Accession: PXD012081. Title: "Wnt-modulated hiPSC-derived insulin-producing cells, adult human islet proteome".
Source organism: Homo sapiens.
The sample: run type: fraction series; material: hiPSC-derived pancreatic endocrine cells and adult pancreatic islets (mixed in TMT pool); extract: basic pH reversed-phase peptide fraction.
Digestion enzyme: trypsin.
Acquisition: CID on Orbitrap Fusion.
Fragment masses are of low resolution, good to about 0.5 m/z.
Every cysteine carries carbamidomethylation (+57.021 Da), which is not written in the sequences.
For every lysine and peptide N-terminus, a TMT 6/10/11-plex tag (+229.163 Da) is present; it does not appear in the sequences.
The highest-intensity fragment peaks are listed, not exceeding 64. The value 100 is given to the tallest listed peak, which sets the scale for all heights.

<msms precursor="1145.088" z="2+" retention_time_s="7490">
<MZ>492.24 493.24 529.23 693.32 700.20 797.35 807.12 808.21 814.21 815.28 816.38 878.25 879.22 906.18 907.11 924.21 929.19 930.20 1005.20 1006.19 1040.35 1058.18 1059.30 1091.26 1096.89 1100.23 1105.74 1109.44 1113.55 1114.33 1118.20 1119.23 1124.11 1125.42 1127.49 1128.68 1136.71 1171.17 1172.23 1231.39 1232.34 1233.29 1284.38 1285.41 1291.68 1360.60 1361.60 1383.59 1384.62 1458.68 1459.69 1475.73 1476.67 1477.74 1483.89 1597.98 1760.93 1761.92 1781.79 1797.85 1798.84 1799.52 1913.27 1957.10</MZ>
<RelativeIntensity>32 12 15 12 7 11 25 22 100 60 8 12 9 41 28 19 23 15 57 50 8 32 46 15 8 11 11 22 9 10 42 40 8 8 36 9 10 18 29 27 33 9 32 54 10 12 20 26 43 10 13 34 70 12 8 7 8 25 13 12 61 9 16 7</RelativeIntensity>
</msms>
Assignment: FDSNNVVLIEDNGNPVGTR
Estimated confidence: very strong, 99%
Not ruled out: none
PTMs: only the fixed ones
Molecular formula: C95[13C]4H158N27[15N]O34
Matched intensity: 46%
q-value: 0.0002
Species: Homo sapiens
Observed mass: 2288.161 Da
Order taken from the database: F1-D2, S3-N4, G13-N14, P15-R19
Explained peaks:
492.24: b2
493.24: b2 M+1
529.23: y5
693.32: b4
700.20: y7
807.12: b5
814.21: y8
815.28: y8 M+1
878.25: a6
906.18: b6
907.11: b6 M+1
929.19: y9
930.20: y9 M+1
1005.20: b7
1058.18: y10
1100.23: b8-18
1118.20: b8
1171.17: y11
1231.39: b9
1284.38: y12
1360.60: b10
1383.59: y13
1475.73: b11
1797.85: y17